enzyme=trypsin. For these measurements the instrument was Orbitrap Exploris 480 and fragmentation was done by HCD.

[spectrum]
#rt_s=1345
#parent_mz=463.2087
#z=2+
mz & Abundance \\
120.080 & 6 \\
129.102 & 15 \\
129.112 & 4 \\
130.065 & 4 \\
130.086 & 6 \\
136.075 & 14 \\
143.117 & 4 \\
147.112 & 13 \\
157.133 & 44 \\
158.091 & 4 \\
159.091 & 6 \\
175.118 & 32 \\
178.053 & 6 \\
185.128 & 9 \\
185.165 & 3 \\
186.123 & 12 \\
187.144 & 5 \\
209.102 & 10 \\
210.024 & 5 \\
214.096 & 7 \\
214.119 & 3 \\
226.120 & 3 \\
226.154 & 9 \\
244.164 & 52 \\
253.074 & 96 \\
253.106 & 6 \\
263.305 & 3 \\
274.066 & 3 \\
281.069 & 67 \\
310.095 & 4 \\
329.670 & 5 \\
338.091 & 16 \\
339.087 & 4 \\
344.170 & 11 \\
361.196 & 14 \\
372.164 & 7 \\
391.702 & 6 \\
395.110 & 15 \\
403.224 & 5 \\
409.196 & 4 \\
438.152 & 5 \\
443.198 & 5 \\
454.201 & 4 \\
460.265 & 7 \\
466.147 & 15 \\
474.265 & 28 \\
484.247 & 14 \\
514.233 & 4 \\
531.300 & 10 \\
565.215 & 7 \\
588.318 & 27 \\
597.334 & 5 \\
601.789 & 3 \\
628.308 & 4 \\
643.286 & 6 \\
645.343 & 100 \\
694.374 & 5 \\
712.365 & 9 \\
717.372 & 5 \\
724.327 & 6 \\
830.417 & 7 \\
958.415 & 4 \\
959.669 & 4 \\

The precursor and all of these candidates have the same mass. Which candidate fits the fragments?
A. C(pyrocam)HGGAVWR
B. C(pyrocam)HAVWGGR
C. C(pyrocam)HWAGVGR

Option A. Match counts for b and y ions: 12 for A, 4 for B and 4 for C.

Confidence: 90%
Marked peaks:
129.112 imm(R)
158.091 y1-NH3
159.091 imm(W)
175.118 y1
253.074 a2
281.069 b2
310.095 a3
338.091 b3
344.170 y2-NH3
361.196 y2
391.702 y7++
395.110 b4
438.152 a5
454.201 p-H2O++
460.265 y3
466.147 b5
531.300 y4
565.215 b6
588.318 y5
645.343 y6